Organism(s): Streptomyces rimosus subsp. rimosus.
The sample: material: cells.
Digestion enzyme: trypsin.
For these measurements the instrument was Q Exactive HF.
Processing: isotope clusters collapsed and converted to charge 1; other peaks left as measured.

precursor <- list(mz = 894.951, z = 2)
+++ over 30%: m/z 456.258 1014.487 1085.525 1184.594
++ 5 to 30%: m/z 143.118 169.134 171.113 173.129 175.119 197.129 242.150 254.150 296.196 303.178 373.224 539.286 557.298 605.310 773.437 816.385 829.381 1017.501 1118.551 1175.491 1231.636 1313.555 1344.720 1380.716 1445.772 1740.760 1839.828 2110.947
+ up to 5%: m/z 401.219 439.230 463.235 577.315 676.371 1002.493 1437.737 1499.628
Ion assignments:
m/z 143.118: VA-28 internal
m/z 169.134: PV-28 internal
m/z 171.113: VA internal
m/z 175.119: y1
m/z 197.129: PV internal
m/z 254.150: GPV internal
m/z 296.196: PVV internal
m/z 401.219: FGPV internal
m/z 577.315: a6
m/z 605.310: b6
m/z 816.385: y8
m/z 1014.487: y10
m/z 1085.525: y11
m/z 1184.594: y12
m/z 1380.716: y14
m/z 1437.737: y15
Top hit: GFFGPVVAPTPTGAEADR, probability 90%
Modifications: none
Molecular formula: C81H121N21O25
Calculated mass: 1787.8842 Da
Explained intensity: 60%
Backbone bonds with an ion: 7 of 17
Protein: DSBA-like thioredoxin domain protein (SRIMR7_29765, A0ABY3Z9Y3)
Residues: 163-180
Organism: Streptomyces rimosus
Precursor neutral mass: 1787.887 Da
Residues the ladder does not order: G1-F3, P5-V6, P9-T10, P11-D17